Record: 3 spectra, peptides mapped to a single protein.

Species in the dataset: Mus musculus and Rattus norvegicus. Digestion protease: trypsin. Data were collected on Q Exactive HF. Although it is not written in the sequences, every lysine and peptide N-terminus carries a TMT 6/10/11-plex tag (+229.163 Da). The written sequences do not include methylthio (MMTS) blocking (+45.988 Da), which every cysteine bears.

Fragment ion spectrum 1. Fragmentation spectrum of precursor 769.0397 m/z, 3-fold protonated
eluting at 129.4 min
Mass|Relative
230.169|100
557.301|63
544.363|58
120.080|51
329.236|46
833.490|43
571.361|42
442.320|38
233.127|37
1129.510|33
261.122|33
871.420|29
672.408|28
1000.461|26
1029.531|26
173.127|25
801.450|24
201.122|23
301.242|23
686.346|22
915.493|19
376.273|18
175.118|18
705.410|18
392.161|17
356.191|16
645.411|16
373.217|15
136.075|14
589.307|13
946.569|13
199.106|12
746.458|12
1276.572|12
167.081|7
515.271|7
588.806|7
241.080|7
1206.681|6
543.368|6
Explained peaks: F immonium 120.080, y1 175.118, internal PT 199.106, cleaved tag 230.169, a1 301.242, b1 329.236, y3-NH3 356.191, y3 373.217, b2 442.320, a3 543.368, y5 557.301, b3 571.361, b4 672.408, y6 686.346, b5 801.450, y8 871.420, b6 915.493, y9 1000.461, b7 1029.531, y10 1129.510, y11 1276.572
Possible peptides:
1. VLETENNFEEGQEPSPTR 99%

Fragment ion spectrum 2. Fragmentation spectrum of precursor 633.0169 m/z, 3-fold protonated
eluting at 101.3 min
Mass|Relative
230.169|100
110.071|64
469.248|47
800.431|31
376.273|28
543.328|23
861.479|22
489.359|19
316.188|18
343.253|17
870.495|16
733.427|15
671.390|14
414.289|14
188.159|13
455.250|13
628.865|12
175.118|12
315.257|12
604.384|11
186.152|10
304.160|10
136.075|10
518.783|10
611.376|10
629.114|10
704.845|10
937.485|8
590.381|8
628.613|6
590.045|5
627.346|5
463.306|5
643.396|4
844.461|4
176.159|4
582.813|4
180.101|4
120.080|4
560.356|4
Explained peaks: H immonium 110.071, cleaved tag 230.169, a1 315.257, b1 343.253, y1 376.273, b2 414.289, b6^2 469.248, y2 489.359, b7^2 518.783, b3 543.328, b8^2 582.813, y3 604.384, prec-NH3^3 627.346, a4 643.396, b4 671.390, b10^2 704.845, y4 733.427, b5 800.431, y5-NH3 844.461, y5 861.479, b6 937.485
Possible peptides:
1. IAEQEHVQEDLK 99%

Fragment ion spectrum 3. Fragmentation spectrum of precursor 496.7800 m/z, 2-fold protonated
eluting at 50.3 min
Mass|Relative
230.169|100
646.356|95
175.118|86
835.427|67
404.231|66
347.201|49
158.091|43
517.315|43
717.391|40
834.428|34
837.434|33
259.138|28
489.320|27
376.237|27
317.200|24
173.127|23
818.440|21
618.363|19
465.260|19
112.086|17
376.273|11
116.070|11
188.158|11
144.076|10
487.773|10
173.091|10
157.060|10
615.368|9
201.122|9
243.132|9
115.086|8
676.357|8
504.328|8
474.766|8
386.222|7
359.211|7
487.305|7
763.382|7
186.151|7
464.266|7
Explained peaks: R-NH3 immonium 112.086, y1-NH3 158.091, internal AT 173.091, internal SL-CO 173.127, y1 175.118, internal SL 201.122, cleaved tag 230.169, internal LE 243.132, y2-NH3 259.138, b1 317.200, y3 347.201, a2 376.237, b2-H2O 386.222, b2 404.231, prec-H2O^2 487.773, a3 489.320, b3 517.315, a4 618.363, b4 646.356, y6 676.357, b5 717.391, b6 818.440
Possible peptides:
1. SSLEATR 99%

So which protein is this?
Microtubule-actin cross-linking factor 1 (Macf1, D3ZHV2, Rattus norvegicus).